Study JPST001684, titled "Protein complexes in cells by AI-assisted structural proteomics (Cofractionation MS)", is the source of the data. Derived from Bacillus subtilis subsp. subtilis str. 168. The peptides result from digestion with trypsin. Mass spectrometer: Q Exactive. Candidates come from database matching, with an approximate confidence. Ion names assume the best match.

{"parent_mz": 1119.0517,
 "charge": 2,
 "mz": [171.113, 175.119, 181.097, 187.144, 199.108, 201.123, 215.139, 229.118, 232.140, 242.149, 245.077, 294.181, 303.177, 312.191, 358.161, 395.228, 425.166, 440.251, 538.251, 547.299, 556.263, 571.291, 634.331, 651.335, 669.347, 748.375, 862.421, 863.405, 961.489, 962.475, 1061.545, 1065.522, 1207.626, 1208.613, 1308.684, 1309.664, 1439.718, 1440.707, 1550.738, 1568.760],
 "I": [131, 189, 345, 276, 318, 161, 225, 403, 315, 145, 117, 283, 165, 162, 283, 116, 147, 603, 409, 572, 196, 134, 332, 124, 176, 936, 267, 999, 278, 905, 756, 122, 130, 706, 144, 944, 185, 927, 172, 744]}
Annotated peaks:
y1 +R	175.119
y2 +G	232.140
y3 +A	303.177
y5 +PF	547.299
y6 +S	634.331
y7 +N	748.375
y8 +N(deam)	863.405
y9 +V	962.475
y10 +V	1061.545
y11 +F	1208.613
y12 +T	1309.664
y13 +M	1440.707
y14 +Q	1568.760
b2 +ID	229.118
b3 +E	358.161
b5 +PT	556.263
b6 +L	669.347
y14-H2O	1550.738
b5-H2O	538.251
b6-H2O	651.335
a2	201.123
int(PT-CO)	171.113
int(PT-H2O)	181.097
int(TL-CO)	187.144
int(PT)	199.108
int(TL)	215.139
int(LQ)	242.149
int(DE)	245.077
int(PTL-H2O)	294.181
int(PTL)	312.191
int(PTLQ)	440.251
int(PTLQM)	571.291
Potential peptides:
1. IDEPTLQMTFVVN(deam)NSPFAGR (98%)
Modifications: deamidation on N13 | Formula: C99H153N25O32S | Error: +2.4 ppm | Matched intensity: 90% | Bond coverage: 16 of 19 | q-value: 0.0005 | From protein: Large ribosomal subunit assembly factor BipA (bipA, O07631) | Taxon: Bacillus subtilis | Neutral mass: 2236.089 Da